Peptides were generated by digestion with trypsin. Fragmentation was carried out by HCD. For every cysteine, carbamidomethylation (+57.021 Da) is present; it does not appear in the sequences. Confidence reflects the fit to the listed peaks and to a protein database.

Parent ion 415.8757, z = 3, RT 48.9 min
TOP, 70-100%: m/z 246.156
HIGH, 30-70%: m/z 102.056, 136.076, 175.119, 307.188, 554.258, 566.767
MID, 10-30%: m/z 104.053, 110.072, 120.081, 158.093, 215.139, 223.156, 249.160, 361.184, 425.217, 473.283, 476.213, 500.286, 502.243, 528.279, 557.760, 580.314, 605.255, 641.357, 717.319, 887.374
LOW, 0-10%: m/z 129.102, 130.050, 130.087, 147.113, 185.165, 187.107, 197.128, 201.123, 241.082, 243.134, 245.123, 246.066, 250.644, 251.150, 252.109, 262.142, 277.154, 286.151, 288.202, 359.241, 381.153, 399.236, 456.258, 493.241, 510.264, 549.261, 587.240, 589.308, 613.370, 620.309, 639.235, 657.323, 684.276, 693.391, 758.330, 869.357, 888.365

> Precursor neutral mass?
It comes to 1244.605 Da, via (m/z − 1.00728) × 3.

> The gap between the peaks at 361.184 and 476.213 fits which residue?
Observed difference: 115.029. Matching residue: aspartate (D). Residue mass: 115.027.

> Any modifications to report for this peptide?
None.

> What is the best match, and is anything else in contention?
#1 LERELEDDAR | 0.99

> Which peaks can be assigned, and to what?
102.056 E immonium
158.093 y1-NH3
175.119 y1
215.139 a2
243.134 b2
246.156 y2
286.151 int. ER
361.184 y3
399.236 b3
476.213 y4
493.241 y8-H2O^2
500.286 a4
502.243 y8^2
510.264 b4-H2O
528.279 b4
557.760 y9-H2O^2
566.767 y9^2
587.240 y5-H2O
605.255 y5
613.370 a5
641.357 b5

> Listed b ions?
b2, b3, b4 and b5.

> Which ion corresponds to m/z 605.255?
The peak at m/z 605.255 belongs to y5, i.e. the last 5 residues (EDDAR), charge 1+.

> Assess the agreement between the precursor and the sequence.
Using the theoretical m/z of 415.8738, one obtains an error of +4.5 ppm.